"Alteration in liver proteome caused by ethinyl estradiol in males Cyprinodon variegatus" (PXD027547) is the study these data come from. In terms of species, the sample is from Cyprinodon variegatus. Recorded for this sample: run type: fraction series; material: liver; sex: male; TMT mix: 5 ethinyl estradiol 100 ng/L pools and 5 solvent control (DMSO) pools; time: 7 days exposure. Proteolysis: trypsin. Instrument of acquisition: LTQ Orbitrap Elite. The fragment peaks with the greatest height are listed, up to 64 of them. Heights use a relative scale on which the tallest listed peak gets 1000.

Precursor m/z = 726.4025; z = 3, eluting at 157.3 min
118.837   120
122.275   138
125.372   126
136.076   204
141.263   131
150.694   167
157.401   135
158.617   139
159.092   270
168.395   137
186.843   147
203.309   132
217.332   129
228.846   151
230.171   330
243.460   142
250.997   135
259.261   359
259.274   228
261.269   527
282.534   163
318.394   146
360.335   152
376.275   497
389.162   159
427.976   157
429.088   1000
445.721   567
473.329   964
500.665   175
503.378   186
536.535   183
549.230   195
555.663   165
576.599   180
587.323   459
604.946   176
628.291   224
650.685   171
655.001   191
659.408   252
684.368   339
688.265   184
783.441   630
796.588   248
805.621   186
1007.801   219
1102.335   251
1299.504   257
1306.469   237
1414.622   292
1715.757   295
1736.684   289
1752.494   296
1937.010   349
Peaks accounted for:
| m/z | ion |
|---|---|
| 473.329 | y2 |
| 783.441 | b5 |
| 376.275 | y1 |
| 587.323 | b3 |
| 684.368 | b4 |
| 230.171 | intact tag |
| 159.092 | immonium W |
| 659.408 | y3 |
| 136.076 | immonium Y |
Candidate sequences:
1) (tmt)-LEDPVISEYSGVWPK(tmt), very likely, 90%
Modified residues: a TMT 6/10/11-plex tag on the N-terminus and a TMT 6/10/11-plex tag on K15 | Molecular formula: C96[13C]8H159N19[15N]2O29 | Calculated monoisotopic mass: 2176.1822 Da | Error: +1.6 ppm | Intensity explained: 28% | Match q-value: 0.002 | From protein: Vitellogenin 5 (A0A3Q2GA16) | Residues: 65-79 | Order taken from the database: L1-D3, I6-V12